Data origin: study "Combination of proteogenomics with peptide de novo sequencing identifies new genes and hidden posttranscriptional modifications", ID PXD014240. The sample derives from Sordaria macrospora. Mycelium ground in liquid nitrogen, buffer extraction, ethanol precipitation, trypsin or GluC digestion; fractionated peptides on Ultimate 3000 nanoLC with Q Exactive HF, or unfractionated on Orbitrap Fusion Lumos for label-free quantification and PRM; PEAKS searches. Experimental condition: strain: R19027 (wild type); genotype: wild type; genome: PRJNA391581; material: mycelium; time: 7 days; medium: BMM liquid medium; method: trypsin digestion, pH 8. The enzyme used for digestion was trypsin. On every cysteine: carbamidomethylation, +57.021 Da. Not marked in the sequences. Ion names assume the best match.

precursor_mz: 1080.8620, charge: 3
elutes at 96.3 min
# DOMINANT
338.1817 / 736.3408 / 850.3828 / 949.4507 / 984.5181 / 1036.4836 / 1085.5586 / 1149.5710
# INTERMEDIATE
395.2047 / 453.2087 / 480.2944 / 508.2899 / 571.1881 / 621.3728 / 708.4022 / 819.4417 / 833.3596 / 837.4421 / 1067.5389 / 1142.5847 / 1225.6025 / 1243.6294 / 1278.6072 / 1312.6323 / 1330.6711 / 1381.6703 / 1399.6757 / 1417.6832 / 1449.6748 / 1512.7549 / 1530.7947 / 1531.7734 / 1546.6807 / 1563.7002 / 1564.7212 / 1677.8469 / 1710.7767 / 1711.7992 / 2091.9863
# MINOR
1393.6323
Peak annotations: {"y2": 338.1817, "b4": 395.2047, "y3": 453.2087, "a5": 480.2944, "b5": 508.2899, "b6": 621.3728, "b7": 708.4022, "y5": 736.3408, "b8-H2O": 819.4417, "y6-NH3": 833.3596, "b8": 837.4421, "y6": 850.3828, "y7": 949.4507, "b9": 984.5181, "y8": 1036.4836, "b10-H2O": 1067.5389, "b10": 1085.5586, "b11": 1142.5847, "y9": 1149.5710, "b12-H2O": 1225.6025, "b12": 1243.6294, "y10": 1278.6072, "b13-H2O": 1312.6323, "b13": 1330.6711, "b14-H2O": 1399.6757, "b14": 1417.6832, "y12": 1449.6748, "b15-H2O": 1512.7549, "b15": 1530.7947, "y13-NH3": 1546.6807, "y13": 1563.7002, "b16": 1677.8469, "y14": 1710.7767, "b20": 2091.9863}
Candidate peptides: {"HGSLILSEFTGTSSLFNGNELSVNPWDYR": 0.99}
Modifications: none; Calculated mass: 3239.5524 Da; Cleavages seen: 22 of 28; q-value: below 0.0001; Protein: Uncharacterized protein (SMACR_01474, A0A8S8ZUC3); Protein positions: 543-571; Species: Sordaria macrospora; Observed mass: 3239.564 Da